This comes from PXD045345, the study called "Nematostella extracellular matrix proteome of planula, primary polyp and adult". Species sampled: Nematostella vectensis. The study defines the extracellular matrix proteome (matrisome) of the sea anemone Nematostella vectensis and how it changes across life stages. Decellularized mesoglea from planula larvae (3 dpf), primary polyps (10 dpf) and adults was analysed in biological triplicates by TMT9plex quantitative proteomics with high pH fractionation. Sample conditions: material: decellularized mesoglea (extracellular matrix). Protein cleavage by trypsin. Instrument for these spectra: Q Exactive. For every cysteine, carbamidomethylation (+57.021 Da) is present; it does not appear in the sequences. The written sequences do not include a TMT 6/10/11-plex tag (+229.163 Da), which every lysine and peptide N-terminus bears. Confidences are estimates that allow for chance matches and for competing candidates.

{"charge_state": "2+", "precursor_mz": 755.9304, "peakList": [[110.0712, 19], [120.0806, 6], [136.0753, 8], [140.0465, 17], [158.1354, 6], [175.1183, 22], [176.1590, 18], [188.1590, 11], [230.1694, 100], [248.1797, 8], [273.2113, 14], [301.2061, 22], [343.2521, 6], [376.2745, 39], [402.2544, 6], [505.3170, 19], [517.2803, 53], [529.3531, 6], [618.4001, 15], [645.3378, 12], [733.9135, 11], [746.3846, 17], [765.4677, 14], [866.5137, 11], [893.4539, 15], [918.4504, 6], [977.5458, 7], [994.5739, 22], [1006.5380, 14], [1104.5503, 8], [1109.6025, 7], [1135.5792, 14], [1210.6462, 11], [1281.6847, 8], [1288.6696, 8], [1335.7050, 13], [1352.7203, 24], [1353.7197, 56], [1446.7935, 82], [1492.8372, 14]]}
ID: ATDQTFLQ[+0.9840]K (very high)
PTMs: deamidation on Q8
Theoretical neutral mass: 1509.8445 Da
Mass error: +1.2 ppm
Bond coverage: 8 of 8
From protein: Myosin motor domain-containing protein (NEMVEDRAFT_v1g4553, A7RUF9)
Location: 18-26
Precursor neutral mass: 1509.846 Da
Peak annotations: imm. F = 120.0806, intact tag = 230.1694, a1 = 273.2113, b1 = 301.2061, y1 = 376.2745, b2 = 402.2544, y2 = 505.3170, b3 = 517.2803, y3 = 618.4001, b4 = 645.3378, b5 = 746.3846, y4 = 765.4677, y5 = 866.5137, b6 = 893.4539, y6-NH3 = 977.5458, y6 = 994.5739, b7 = 1006.5380, y7 = 1109.6025, b8 = 1135.5792, y8 = 1210.6462